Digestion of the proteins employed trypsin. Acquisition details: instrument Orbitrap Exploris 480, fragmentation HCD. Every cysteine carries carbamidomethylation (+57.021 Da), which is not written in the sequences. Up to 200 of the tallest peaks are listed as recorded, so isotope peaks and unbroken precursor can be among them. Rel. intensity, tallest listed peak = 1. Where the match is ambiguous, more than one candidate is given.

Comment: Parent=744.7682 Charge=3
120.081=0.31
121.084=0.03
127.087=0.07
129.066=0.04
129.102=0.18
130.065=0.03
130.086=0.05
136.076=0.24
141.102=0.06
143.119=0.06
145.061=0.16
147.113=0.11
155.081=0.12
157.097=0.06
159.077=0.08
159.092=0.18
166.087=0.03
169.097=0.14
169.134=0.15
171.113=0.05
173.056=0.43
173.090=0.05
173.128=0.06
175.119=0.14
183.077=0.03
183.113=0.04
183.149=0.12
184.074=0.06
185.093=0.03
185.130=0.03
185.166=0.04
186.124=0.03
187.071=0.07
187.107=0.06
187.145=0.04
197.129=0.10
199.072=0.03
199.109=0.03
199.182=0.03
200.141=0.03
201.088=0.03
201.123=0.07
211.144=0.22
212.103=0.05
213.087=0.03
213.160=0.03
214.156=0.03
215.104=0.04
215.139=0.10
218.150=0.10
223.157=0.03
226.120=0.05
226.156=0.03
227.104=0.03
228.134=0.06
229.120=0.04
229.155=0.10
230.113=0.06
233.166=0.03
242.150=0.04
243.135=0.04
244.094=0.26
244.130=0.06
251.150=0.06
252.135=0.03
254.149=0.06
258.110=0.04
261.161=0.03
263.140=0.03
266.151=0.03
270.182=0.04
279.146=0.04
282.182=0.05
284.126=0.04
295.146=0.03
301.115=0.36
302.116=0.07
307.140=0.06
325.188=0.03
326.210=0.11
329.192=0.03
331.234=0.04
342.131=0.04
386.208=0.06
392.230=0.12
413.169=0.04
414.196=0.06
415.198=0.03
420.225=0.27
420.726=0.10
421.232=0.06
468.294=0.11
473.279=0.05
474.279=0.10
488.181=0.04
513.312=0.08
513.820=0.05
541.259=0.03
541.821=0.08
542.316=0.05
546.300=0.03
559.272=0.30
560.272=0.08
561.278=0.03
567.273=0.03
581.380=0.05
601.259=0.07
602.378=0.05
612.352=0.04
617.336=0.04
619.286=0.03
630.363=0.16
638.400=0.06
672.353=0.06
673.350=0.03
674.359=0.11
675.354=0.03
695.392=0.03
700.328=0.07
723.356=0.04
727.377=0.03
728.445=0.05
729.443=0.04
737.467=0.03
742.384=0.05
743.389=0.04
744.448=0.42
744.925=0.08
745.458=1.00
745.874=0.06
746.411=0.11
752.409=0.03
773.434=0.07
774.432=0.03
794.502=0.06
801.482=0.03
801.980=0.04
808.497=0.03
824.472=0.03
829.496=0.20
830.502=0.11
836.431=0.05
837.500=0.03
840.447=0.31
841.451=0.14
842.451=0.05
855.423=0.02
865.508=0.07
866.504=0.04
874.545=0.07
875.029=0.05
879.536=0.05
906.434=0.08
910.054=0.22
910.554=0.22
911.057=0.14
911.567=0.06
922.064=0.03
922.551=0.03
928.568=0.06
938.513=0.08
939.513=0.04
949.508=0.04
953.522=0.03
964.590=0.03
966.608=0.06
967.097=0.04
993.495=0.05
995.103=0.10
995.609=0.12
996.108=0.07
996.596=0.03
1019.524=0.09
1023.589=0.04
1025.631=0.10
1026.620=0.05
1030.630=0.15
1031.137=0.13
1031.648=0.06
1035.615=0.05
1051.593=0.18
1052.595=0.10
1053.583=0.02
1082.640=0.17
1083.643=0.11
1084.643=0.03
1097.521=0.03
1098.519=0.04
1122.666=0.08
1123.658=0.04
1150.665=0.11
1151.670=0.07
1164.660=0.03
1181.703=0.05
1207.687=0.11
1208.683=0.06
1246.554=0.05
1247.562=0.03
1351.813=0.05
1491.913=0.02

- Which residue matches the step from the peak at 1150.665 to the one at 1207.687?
  The separation is 57.022, consistent with glycine (G) at residue mass 57.021.

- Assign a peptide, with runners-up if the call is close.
  [+43.0058]-EAGIATRPVLVGPVTFLHLAK (90%)

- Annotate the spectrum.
  y1 +K (147.11), y2 +A (218.15), y3 +L (331.23), y4 +H (468.29), y5 +L (581.38), y6 +F (728.45), y7 +T (829.50), y8 +V (928.57), y9 +P (1025.63), y9 2+ (513.31), y10 +G (1082.64), y10 2+ (541.82), y11 +V (1181.70), y16 2+ (874.55), y17 2+ +A (910.05), y18 2+ +I (966.61), y19 2+ +G (995.10), y20 2+ +A (1030.63), b1 +[+43.0058]-E (173.06), b2 +A (244.09), b3 +G (301.12), b4 +I (414.20), b7 +ATR (742.38), b8 2+ +P (420.23), b9 +V (938.51), b10 +L (1051.59), b11 +V (1150.67), b12 +G (1207.69), y1-H2O (129.10), y1-NH3 (130.09), y2-H2O (200.14), y2-NH3 (201.12), y11-NH3 (1164.66), a1 (145.06), a4 (386.21), a11 (1122.67), GP-CO internal (127.09), AG internal (129.07), GI-CO internal (143.12), GP internal (155.08), VG internal (157.10), PV-CO internal (169.13), GI internal (171.11), IA internal (185.13), VL-CO internal (185.17), PV internal (197.13), VL internal (213.16), LH-CO internal (223.16), FL-CO internal (233.17), AGI internal (242.15), LH internal (251.15), VGP internal (254.15), FL internal (261.16), LVG internal (270.18), ATR internal (329.19), PVTFLH internal (695.39), immonium F (120.08), immonium F isotope (121.08), b3 isotope (302.12), b4 isotope (415.20), b8 2+ isotope (420.73), y6 isotope (729.44), b7 isotope (743.39), y7 isotope (830.50), y17 2+ isotope (910.55), y17 2+ 2nd isotope (911.06), y17 2+ 3rd isotope (911.57), b9 isotope (939.51), y19 2+ isotope (995.61), y19 2+ 2nd isotope (996.11), y20 2+ isotope (1031.14), b10 isotope (1052.60), y10 isotope (1083.64), y10 2nd isotope (1084.64), b11 isotope (1151.67), b12 isotope (1208.68)

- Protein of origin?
  5-methyltetrahydropteroyltriglutamate--homocysteine S-methyltransferase (MET6, A0ABP0AKT7, Sporothrix eucalyptigena), residues 151 to 171; it is shared, with other genes numbering 1.

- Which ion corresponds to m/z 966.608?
  Peak m/z 966.608 -> y18 2+: the last 18 residues (IATRPVLVGPVTFLHLAK), charge 2+.

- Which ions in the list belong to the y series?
  y1, y2, y3, y4, y5, y6, y7, y8, y9, y10, y11, y16, y17, y18, y19 and y20.